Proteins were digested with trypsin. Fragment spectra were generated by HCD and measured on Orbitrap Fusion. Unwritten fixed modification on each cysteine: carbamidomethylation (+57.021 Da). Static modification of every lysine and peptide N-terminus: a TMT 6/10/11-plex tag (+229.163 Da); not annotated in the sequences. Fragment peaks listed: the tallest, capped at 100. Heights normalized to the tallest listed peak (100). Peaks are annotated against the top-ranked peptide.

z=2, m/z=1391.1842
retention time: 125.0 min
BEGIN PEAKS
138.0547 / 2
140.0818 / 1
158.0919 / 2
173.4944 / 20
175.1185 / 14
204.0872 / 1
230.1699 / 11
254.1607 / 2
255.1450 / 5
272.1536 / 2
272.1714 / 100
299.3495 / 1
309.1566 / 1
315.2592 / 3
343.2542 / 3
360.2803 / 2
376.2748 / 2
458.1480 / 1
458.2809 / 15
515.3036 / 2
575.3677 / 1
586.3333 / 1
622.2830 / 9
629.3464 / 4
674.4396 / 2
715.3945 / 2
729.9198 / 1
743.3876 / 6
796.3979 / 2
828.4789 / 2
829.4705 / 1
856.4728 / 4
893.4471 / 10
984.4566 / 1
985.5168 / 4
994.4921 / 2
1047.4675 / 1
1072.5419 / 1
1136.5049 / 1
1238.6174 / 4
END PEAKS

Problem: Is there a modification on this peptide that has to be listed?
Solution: No modification to report.

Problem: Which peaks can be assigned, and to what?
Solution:
y1 +R	175.1185
y2 +P	272.1714
y7	796.3979
y8 +P	893.4471
y9 +T	994.4921
y11 +PF	1238.6174
b1 +L	343.2542
b2 +D	458.2809
b3 +G	515.3036
b4 +N	629.3464
b5 +N	743.3876
b6 +L	856.4728
b7 +E	985.5168
b8 +S	1072.5419
y1-NH3	158.0919
y2-H2O	254.1607
y2-NH3	255.1450
a1	315.2592
a5	715.3945
a6	828.4789
int. PPN	309.1566
int. PPNTPD	622.2830
intact tag	230.1699

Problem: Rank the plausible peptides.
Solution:
1) LDGNNLESGSQQAPFTPPNTPDPR | almost certain, 99%

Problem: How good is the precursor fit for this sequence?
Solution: Theoretical m/z 1391.1857; mass error -1.1 ppm.

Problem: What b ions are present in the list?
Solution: b1, b2, b3, b4, b5, b6, b7 and b8.

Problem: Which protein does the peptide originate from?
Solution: Myozenin 2 (A0A4X1V397), residues 103 to 126 (not unique: other genes encoding it, 1).